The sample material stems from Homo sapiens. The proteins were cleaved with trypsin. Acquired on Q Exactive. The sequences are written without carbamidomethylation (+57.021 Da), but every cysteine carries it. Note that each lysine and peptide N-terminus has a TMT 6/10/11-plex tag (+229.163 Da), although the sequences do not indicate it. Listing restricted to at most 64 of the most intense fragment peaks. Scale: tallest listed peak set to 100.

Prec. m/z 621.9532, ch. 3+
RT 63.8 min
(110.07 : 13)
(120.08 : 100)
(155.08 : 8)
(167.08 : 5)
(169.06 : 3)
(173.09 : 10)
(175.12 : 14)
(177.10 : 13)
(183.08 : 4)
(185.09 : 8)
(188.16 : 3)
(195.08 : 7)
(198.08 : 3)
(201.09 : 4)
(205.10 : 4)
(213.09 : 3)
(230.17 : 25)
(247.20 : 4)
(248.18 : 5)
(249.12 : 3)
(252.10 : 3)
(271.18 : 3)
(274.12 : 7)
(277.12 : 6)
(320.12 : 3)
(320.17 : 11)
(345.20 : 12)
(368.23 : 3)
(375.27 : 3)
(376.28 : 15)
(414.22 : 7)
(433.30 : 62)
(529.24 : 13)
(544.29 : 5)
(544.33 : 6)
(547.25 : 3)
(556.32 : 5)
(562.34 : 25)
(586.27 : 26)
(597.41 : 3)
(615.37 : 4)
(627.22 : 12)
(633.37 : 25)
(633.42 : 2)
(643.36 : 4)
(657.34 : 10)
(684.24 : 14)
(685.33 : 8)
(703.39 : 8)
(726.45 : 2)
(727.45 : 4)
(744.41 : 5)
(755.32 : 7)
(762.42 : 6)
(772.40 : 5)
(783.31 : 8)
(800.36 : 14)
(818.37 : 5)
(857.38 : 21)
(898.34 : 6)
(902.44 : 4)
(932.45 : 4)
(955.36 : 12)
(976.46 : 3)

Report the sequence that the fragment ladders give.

Neutral mass 1862.838 Da (precursor m/z 621.9532, 3+).

y ladder, read from the C-terminal end, beginning with water plus a proton (19.018):
y1 376.28: +357.26 = K(+229.16)
y2 433.30: +57.02 = G
y3 562.34: +129.04 = E
y4 633.37: +71.03 = A
y5 762.42: +129.05 = E
Difference between MH+ and the last y ion: 1101.43 = unidentified residues

Starting from a proton (1.007), the b series reads from the N-terminus:
b1 345.20: +344.19 = D with the terminal +229.16
b 627.22: +282.02 = unidentified residues
b 684.24: +57.02 = G
b 783.31: +99.07 = V
b 898.34: +115.03 = D
b 955.36: +57.02 = G

b 955.36 plus y 762.42 differs from the neutral mass plus two protons by 147.07 = F

Result: D[gap 282.02]GVDGFEAEGK, incomplete where a mass is shown.

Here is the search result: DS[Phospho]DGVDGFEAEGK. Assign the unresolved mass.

282.02 Da is S[Phospho]D, whose residues add up to 282.025.
Peptide mass: 1862.834 Da (calculated).

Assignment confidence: 99%
Peak labels:
imm(F): 120.08
internal-EA-CO: 173.09
internal-GF-CO: 177.10
internal-EA-H2O: 183.08
internal-EA: 201.09
internal-GF: 205.10
cleaved tag: 230.17
internal-FE-CO: 249.12
internal-FE: 277.12
internal-DGF: 320.12
b(1): 345.20
y(1): 376.28
b(2)-H3PO4: 414.22
y(2): 433.30
b(3)-H3PO4: 529.24
y(3)-H2O: 544.33
y(3): 562.34
b(4)-H3PO4: 586.27
y(4)-H2O: 615.37
b(3): 627.22
y(4): 633.37
b(4): 684.24
b(5)-H3PO4: 685.33
y(5)-H2O: 744.41
a(5): 755.32
y(5): 762.42
b(5): 783.31
b(6)-H3PO4: 800.36
b(7)-H3PO4: 857.38
b(6): 898.34
b(7): 955.36